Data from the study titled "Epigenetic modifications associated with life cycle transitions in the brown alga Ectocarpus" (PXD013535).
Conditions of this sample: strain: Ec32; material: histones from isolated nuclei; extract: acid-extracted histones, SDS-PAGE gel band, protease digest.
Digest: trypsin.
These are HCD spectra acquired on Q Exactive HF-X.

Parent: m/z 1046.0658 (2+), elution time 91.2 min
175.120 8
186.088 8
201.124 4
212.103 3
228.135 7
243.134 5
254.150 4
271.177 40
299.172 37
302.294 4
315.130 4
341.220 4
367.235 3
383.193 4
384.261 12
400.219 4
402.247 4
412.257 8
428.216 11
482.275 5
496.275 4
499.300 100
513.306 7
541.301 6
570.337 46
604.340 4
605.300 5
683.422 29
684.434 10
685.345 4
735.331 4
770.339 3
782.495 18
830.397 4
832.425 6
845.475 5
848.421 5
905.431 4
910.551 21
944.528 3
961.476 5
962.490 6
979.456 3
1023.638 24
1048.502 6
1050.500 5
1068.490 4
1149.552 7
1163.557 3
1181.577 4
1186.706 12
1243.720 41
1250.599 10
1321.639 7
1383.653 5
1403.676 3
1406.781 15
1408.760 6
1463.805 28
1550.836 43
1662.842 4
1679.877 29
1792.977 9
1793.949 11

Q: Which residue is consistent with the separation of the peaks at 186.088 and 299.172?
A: The residue mass of leucine or isoleucine (L/I) is 113.084, which matches the gap of 113.084.

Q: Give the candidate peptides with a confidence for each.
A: AGGIIESGYGYLQVLAPGGLR
Confidence: 99%

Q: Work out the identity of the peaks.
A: 499.30 [y5]; 570.34 [y6]; 1550.84 [y15]; 1243.72 [y12]; 271.18 [y2-NH3]; 299.17 [b4]; 683.42 [y7]; 1679.88 [y16]; 1463.81 [y14]; 1023.64 [y10]; 910.55 [y9]; 782.50 [y8]; 1406.78 [y13]; 1186.71 [y11]; 384.26 [a5]; 1792.98 [y17]; 186.09 [b3]; 412.26 [b5]; 175.12 [y1]; 228.14 [int QV]; 513.31 [a6]; 541.30 [b6]; 482.28 [y5-NH3]; 243.13 [int IE]; 848.42 [b9]; 1050.50 [b11-H2O]; 341.22 [int LQV]; 1662.84 [y16-NH3]; 1181.58 [b12]; 905.43 [b10]; 830.40 [b9-H2O]; 402.25 [y4]; 212.10 [int PGG]; 944.53 [y18-H2O++]

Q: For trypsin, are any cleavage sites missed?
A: There are none.